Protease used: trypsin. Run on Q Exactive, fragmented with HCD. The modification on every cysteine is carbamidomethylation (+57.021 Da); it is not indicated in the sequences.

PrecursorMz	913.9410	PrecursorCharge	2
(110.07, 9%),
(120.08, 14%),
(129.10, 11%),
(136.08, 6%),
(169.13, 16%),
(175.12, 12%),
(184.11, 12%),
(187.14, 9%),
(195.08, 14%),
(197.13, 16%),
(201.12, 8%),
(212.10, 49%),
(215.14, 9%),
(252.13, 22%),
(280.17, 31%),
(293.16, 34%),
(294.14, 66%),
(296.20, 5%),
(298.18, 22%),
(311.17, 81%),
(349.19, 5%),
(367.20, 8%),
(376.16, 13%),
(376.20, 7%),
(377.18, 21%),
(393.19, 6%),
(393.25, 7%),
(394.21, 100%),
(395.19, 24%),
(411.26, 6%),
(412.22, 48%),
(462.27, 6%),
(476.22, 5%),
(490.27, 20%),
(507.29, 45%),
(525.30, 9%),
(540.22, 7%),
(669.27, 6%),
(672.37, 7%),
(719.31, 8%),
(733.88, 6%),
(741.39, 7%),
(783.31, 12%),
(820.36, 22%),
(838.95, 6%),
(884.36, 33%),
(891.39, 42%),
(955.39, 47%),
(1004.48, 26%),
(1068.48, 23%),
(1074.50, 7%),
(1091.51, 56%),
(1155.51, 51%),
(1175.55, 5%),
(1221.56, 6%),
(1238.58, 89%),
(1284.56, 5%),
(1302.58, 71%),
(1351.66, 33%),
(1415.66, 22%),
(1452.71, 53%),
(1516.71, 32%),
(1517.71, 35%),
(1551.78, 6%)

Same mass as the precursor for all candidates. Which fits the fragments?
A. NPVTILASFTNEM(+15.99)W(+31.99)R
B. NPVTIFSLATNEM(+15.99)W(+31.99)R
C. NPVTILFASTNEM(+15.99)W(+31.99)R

B
b and y ion matches: 13 for A, 17 for B and 13 for C.

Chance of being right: 90%
Fragment matches: 175.12 is y1, 393.19 is y2, 540.22 is y3, 669.27 is y4, 783.31 is y5, 884.36 is y6, 955.39 is y7, 1068.48 is y8, 1155.51 is y9, 1302.58 is y10, 1415.66 is y11, 1516.71 is y12, 212.10 is b2, 311.17 is b3, 412.22 is b4, 525.30 is b5, 672.37 is b6, 376.16 is y2-NH3, 476.22 is y3-CH4SO, 719.31 is y5-CH4SO, 820.36 is y6-CH4SO, 891.39 is y7-CH4SO, 1004.48 is y8-CH4SO, 1091.51 is y9-CH4SO, 1238.58 is y10-CH4SO, 1284.56 is y10-H2O, 1351.66 is y11-CH4SO, 1452.71 is y12-CH4SO, 1551.78 is y13-CH4SO, 195.08 is b2-NH3, 293.16 is b3-H2O, 294.14 is b3-NH3, 394.21 is b4-H2O, 395.19 is b4-NH3, 507.29 is b5-H2O, 741.39 is b7-H2O, 184.11 is a2, 169.13 is internal PV-CO, 187.14 is internal TI-CO, 197.13 is internal PV, 201.12 is internal VT, 215.14 is internal TI, 280.17 is internal PVT-H2O, 298.18 is internal PVT, 411.26 is internal PVTI, 120.08 is imm(F), 1517.71 is y12 M+1